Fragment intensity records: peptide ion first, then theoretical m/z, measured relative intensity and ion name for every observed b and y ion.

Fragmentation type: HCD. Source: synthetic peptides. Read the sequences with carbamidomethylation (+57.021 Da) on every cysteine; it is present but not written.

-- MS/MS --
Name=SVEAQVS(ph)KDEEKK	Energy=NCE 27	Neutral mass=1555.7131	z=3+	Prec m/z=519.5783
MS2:
147.113 | 60 [y1]
187.108 | 400 [b2]
275.208 | 70 [y2]
316.150 | 40 [b3]
387.187 | 10 [b4]
388.711 | 10 [y6++]
404.250 | 20 [y3]
472.210 | 10 [y7++]
533.293 | 40 [y4]
585.774 | 30 [y9++]
621.292 | 200 [y10++]
648.320 | 10 [y5]
685.814 | 1000 [y11++]
735.348 | 50 [y12++]
776.415 | 10 [y6]
943.413 | 20 [y7]

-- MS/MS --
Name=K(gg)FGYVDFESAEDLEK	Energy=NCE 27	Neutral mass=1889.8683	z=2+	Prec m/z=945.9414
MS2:
147.113 | 80 [y1]
276.155 | 110 [y2]
389.239 | 130 [y3]
390.214 | 450 [b2]
447.235 | 230 [b3]
504.266 | 140 [y4]
594.272 | 10 [b9++]
610.298 | 460 [b4]
633.309 | 100 [y5]
704.346 | 90 [y6]
709.367 | 370 [b5]
751.825 | 20 [b12++]
791.378 | 250 [y7]
824.394 | 140 [b6]
824.872 | 20 [y14++]
920.421 | 220 [y8]
971.462 | 90 [b7]
1067.489 | 310 [y9]
1100.505 | 110 [b8]
1182.516 | 700 [y10]
1187.537 | 30 [b9]
1258.574 | 40 [b10]
1281.584 | 630 [y11]
1387.616 | 50 [b11]
1444.648 | 210 [y12]
1501.669 | 1000 [y13]
1502.643 | 520 [b12]
1615.728 | 40 [b13]
1648.738 | 130 [y14]
1744.770 | 30 [b14]

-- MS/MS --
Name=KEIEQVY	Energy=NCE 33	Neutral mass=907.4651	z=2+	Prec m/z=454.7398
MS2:
182.081 | 1000 [y1]
250.639 | 20 [b4++]
258.145 | 100 [b2]
281.150 | 110 [y2]
314.669 | 10 [b5++]
371.229 | 170 [b3]
500.271 | 220 [b4]
628.330 | 340 [b5]
727.398 | 160 [b6]

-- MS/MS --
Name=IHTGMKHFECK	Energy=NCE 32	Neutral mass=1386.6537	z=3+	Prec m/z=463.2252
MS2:
147.113 | 200 [y1]
251.150 | 1000 [b2]
307.143 | 830 [y2]
352.198 | 80 [b3]
360.660 | 640 [y5++]
409.219 | 30 [b4]
424.708 | 70 [y6++]
436.186 | 200 [y3]
490.228 | 70 [y7++]
518.739 | 300 [y8++]
540.260 | 60 [b5]
541.266 | 30 [b9++]
569.263 | 990 [y9++]
583.254 | 770 [y4]
621.281 | 20 [b10++]
637.792 | 180 [y10++]
668.355 | 30 [b6]
720.313 | 610 [y5]
848.408 | 160 [y6]
979.449 | 40 [y7]
1036.470 | 90 [y8]
1137.518 | 50 [y9]

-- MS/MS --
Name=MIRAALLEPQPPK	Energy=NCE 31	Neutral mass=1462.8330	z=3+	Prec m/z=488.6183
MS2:
147.113 | 40 [y1]
244.166 | 100 [y2]
272.157 | 20 [b5++]
283.668 | 190 [y5++]
328.699 | 30 [b6++]
341.218 | 1000 [y3]
401.233 | 20 [b3]
469.277 | 10 [y4]
472.270 | 20 [b4]
543.307 | 190 [b5]
566.330 | 450 [y5]
656.391 | 640 [b6]
695.372 | 100 [y6]
769.475 | 330 [b7]
808.456 | 50 [y7]
898.518 | 150 [b8]

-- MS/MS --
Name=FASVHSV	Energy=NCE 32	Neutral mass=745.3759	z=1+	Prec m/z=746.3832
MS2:
205.118 | 30 [y2]
219.113 | 100 [b2]
306.145 | 230 [b3]
342.177 | 1000 [y3]
405.213 | 30 [b4]
441.246 | 60 [y4]
528.278 | 120 [y5]
542.272 | 440 [b5]
599.315 | 30 [y6]
629.304 | 240 [b6]